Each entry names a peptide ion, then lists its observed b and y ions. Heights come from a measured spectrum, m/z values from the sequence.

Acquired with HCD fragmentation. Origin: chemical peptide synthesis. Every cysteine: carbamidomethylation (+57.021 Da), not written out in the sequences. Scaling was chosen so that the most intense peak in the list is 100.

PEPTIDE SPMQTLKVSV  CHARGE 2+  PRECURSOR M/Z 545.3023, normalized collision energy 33
118.086 <31%> y1
185.092 <76%> b2
205.118 <100%> y2
304.187 <9%> y3
316.133 <17%> b3
393.713 <6%> b7^2+
432.282 <43%> y4
443.247 <18%> b8^2+
444.191 <27%> b4
486.763 <7%> b9^2+
501.786 <53%> y9^2+
545.239 <14%> b5
646.413 <46%> y6
658.323 <22%> b6
774.472 <37%> y7
786.418 <27%> b7
885.486 <31%> b8
905.512 <39%> y8
972.518 <9%> b9

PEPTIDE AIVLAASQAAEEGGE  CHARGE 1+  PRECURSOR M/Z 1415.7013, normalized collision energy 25
185.128 <2%> b2
284.197 <13%> b3
391.146 <3%> y4
397.281 <14%> b4
468.318 <30%> b5
520.189 <4%> y5
539.355 <45%> b6
591.226 <6%> y6
626.387 <22%> b7
754.446 <39%> b8
790.321 <14%> y8
825.483 <100%> b9
877.353 <20%> y9
896.520 <46%> b10
948.391 <8%> y10
1019.428 <8%> y11
1025.563 <34%> b11
1132.512 <4%> y12
1154.605 <24%> b12
1211.627 <6%> b13
1268.648 <7%> b14

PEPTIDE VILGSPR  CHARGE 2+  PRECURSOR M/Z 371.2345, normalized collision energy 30
175.119 <3%> y1
213.160 <15%> b2
272.172 <3%> y2
359.204 <2%> y3
416.225 <29%> y4
529.309 <100%> y5
642.393 <10%> y6

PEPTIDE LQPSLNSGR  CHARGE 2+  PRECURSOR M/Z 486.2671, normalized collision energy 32
242.150 <18%> b2
319.172 <1%> y3
365.696 <24%> y7^2+
433.215 <4%> y4
546.299 <6%> y5
633.331 <11%> y6
730.384 <100%> y7

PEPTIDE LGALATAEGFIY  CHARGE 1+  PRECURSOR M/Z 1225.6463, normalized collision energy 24
242.150 <1%> b3
295.165 <1%> y2
355.234 <2%> b4
426.271 <7%> b5
442.234 <1%> y3
527.319 <10%> b6
598.356 <21%> b7
628.298 <3%> y5
699.335 <9%> y6
727.398 <35%> b8
784.420 <25%> b9
800.383 <16%> y7
871.420 <5%> y8
931.488 <100%> b10
984.504 <2%> y9
1044.572 <89%> b11
1055.541 <1%> y10

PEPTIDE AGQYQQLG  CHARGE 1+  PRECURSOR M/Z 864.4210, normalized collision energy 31
129.066 <11%> b2
189.123 <11%> y2
257.124 <100%> b3
317.182 <8%> y3
420.188 <74%> b4
445.241 <5%> y4
548.246 <31%> b5
608.304 <3%> y5
676.305 <20%> b6
789.389 <9%> b7

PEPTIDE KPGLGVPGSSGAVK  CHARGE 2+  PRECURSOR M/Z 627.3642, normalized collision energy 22
147.113 <27%> y1
226.155 <33%> b2
246.181 <17%> y2
317.218 <2%> y3
396.261 <22%> b4
453.282 <3%> b5
461.272 <3%> y5
469.259 <5%> b11^2+
504.777 <18%> b12^2+
552.350 <50%> b6
554.311 <15%> b13^2+
563.317 <100%> y13^2+
702.378 <73%> y8
801.446 <5%> y9
858.468 <26%> y10
971.552 <4%> y11
1008.547 <24%> b12
1028.573 <31%> y12
1107.616 <35%> b13
1125.626 <24%> y13